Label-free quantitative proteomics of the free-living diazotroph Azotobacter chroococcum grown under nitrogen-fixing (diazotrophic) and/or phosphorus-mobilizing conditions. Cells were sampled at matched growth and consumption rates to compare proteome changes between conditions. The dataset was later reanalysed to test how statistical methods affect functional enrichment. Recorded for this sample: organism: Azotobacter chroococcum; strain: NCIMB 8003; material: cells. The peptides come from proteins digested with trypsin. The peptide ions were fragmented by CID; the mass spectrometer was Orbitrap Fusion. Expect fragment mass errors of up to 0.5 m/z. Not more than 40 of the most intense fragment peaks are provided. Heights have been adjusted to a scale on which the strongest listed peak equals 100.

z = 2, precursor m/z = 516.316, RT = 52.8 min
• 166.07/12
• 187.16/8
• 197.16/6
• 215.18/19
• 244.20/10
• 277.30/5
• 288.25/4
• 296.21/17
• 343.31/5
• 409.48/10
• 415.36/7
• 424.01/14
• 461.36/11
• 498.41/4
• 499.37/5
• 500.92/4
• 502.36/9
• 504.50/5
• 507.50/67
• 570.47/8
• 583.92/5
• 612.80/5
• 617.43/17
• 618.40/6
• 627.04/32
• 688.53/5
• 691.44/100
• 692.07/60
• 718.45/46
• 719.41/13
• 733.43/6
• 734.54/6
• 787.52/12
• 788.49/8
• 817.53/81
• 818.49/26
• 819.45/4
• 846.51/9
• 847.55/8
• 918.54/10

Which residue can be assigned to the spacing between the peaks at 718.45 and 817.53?
With a residue mass of 99.07, valine (V) matches the gap of 99.08.

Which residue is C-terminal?
Arginine, symbol R.

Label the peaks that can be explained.
187.16 a2, 197.16 b2-H2O, 215.18 b2, 288.25 y2, 296.21 b3-H2O, 409.48 y7++, 415.36 b4, 502.36 y4, 507.50 parent-H2O++, 617.43 y5, 618.40 y5 isotope, 718.45 y6, 719.41 y6 isotope, 817.53 y7, 818.49 y7 isotope, 918.54 y8

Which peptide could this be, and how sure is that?
ITVTDTILR - almost certain

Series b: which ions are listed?
b2 and b4.

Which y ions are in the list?
y2, y4, y5, y6, y7 and y8.

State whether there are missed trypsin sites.
Missed cleavages: none.